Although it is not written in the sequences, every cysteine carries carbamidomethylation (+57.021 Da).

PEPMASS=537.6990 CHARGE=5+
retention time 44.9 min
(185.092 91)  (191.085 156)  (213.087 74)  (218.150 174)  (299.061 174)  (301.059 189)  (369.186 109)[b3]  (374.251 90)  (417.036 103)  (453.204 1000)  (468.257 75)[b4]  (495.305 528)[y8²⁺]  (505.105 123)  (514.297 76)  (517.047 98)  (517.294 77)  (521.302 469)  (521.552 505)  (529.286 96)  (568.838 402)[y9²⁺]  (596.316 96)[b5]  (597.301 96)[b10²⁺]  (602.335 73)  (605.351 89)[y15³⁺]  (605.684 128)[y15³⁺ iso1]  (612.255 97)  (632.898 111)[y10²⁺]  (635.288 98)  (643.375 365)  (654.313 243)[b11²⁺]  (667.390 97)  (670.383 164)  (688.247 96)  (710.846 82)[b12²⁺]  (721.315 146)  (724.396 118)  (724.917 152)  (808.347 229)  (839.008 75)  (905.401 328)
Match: RPDVQQFHNANIKFPLTHRLPR
Confidence in the match: fairly high, 90%
Formula: C121H190N40O30
Monoisotopic mass: 2683.4572 Da
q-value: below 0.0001
Source protein: Ribosomal protein L18 (Esi_0321_0011, D8LL36)
Location: 197-218
Species: Ectocarpus siliculosus
Precursor neutral mass: 2683.459 Da
Residues the ladder does not order: R1-D3, Q6-F7, H8-A10, P15-R22

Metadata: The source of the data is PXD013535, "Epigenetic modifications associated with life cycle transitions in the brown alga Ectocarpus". Source organism: Ectocarpus siliculosus. Conditions of this sample: strain: Ec32; material: histones from isolated nuclei; extract: acid-extracted histones, SDS-PAGE gel band, protease digest. The peptides result from digestion with trypsin. Fragment spectra were generated by HCD and measured on Q Exactive HF-X.